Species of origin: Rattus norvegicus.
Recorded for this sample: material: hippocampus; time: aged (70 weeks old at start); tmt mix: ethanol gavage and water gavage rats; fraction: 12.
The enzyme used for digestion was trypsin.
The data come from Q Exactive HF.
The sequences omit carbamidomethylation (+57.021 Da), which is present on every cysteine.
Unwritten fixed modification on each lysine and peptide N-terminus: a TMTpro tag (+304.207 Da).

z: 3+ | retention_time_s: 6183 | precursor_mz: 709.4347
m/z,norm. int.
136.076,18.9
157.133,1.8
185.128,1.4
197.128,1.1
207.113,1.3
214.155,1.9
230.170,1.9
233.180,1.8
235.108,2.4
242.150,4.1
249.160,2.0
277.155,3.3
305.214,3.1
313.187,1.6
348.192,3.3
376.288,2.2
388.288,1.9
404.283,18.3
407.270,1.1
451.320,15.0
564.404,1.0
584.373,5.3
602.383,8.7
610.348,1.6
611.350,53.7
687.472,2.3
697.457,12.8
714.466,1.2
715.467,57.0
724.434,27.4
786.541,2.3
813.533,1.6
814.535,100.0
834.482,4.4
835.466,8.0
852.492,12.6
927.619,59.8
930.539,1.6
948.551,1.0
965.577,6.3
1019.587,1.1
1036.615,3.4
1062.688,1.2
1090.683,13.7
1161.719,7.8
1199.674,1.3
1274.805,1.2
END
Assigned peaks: 451.320 -> y1; 611.350 -> y2; 724.434 -> y3; 852.492 -> y4; 965.577 -> y5; 1036.615 -> y6; 1199.674 -> y7; 404.283 -> b1; 602.383 -> b3; 715.467 -> b4; 814.535 -> b5; 927.619 -> b6; 1090.683 -> b7; 1161.719 -> b8; 1274.805 -> b9; 834.482 -> y4-H2O; 835.466 -> y4-NH3; 948.551 -> y5-NH3; 1019.587 -> y6-NH3; 584.373 -> b3-H2O; 697.457 -> b4-H2O; 376.288 -> a1; 687.472 -> a4; 786.541 -> a5; 1062.688 -> a7; 157.133 -> internal-AL-CO; 185.128 -> internal-AL; 207.113 -> internal-YA-CO; 214.155 -> internal-LQ-CO; 235.108 -> internal-YA; 242.150 -> internal-LQ; 249.160 -> internal-LY-CO; 277.155 -> internal-LY; 313.187 -> internal-ALQ; 348.192 -> internal-LYA; 136.076 -> Y immonium; 305.214 -> tag ion
Candidate: VPTLVLYALQICK 0.99
Modifications: only the fixed ones
Theoretical neutral mass: 2125.2830 Da
Share of listed intensity explained: 97%
Cleavages seen: 11 of 12
From protein: Protein-tyrosine kinase 2-beta (Ptk2b, P70600)
Protein positions: 523-535
Species: Rattus norvegicus
Measured neutral mass: 2125.282 Da